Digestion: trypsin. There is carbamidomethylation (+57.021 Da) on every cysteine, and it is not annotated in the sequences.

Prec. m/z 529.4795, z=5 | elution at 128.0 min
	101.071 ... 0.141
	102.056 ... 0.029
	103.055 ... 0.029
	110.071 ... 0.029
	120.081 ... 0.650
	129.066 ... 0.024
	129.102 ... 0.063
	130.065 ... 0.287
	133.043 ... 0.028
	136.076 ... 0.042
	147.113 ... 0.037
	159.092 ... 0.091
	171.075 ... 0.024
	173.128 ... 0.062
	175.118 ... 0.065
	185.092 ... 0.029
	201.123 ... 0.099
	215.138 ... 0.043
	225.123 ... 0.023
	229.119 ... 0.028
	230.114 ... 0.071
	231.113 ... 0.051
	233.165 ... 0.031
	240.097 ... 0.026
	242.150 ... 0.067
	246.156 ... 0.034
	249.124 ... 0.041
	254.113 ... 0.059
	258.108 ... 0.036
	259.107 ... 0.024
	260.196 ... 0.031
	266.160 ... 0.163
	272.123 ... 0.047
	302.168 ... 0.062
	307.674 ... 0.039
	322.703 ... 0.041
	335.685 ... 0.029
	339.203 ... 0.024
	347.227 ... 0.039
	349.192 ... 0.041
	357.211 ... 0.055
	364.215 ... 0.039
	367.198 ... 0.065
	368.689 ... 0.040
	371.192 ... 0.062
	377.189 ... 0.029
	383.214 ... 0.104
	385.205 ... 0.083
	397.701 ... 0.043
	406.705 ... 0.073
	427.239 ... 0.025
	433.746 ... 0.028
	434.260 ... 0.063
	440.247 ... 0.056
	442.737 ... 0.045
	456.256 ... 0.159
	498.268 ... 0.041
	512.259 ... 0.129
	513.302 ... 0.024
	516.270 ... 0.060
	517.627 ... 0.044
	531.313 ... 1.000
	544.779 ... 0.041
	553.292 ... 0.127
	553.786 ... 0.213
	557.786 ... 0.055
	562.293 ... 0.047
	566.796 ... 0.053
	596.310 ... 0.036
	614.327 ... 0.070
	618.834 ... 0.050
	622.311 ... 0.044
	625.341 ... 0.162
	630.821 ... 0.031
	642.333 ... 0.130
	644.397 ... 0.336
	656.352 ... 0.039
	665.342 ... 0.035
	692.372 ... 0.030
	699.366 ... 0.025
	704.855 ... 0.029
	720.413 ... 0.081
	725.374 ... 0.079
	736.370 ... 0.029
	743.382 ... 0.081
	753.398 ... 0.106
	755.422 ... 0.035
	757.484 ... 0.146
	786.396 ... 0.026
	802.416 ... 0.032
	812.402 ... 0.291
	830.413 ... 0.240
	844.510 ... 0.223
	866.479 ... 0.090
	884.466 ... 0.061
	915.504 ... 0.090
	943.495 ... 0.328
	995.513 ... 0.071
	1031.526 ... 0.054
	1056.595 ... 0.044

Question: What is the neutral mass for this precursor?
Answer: Mass (neutral) 2642.361 Da, computed as (m/z − 1.00728) × 5.

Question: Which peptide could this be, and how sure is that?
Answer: KHLNYVEFTQFLQELQLEHAR (99%)

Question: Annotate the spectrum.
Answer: {"175.12": "y1", "246.16": "y2", "383.21": "y3", "512.26": "y4", "625.34": "y5", "753.40": "y6", "866.48": "y7", "433.75": "y7^2", "995.51": "y8", "498.27": "y8^2", "562.29": "y9^2", "618.83": "y10^2", "692.37": "y11^2", "266.16": "b2", "656.35": "b5", "755.42": "b6", "884.47": "b7", "442.74": "b7^2", "1031.53": "b8", "516.27": "b8^2", "566.80": "b9^2", "630.82": "b10^2", "736.37": "y6-NH3", "368.69": "y6-NH3^2", "553.29": "y9-H2O^2", "553.79": "y9-NH3^2", "557.79": "b9-H2O^2", "622.31": "b10-NH3^2", "371.19": "int. LQE", "101.07": "immonium Q", "102.06": "immonium E", "110.07": "immonium H", "120.08": "immonium F", "136.08": "immonium Y"}